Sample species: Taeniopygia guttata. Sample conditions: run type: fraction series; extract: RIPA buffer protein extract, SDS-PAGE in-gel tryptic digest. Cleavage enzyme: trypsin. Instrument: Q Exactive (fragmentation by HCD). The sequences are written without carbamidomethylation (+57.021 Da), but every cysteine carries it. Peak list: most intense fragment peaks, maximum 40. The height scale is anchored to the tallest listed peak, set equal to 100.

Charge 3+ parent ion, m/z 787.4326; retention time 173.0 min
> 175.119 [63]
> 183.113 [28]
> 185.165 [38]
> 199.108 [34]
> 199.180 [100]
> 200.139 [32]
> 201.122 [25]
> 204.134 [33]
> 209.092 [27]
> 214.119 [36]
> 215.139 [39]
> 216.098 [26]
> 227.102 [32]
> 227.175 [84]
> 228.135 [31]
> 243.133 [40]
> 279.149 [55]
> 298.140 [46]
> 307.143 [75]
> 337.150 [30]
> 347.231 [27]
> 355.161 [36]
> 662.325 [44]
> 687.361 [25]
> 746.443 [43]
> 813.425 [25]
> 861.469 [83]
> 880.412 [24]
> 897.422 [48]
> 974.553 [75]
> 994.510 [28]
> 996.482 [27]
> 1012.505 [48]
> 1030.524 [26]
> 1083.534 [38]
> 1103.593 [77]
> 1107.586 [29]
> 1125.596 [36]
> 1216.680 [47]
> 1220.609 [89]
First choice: QVAGFTKPTTIIELDGDKVTVK, probability 90%
Theoretical neutral mass: 2359.2999 Da
Precursor error: -10.1 ppm
Explained intensity: 26%
Neutral mass: 2359.276 Da
Order taken from the database: Q1-V2, A3-I11, G16-V19, T20-K22
Fragment assignments: 347.231 [y3], 746.443 [y7], 861.469 [y8], 974.553 [y9], 1103.593 [y10], 1216.680 [y11], 228.135 [b2], 215.139 [y4-NH3++], 200.139 [a2]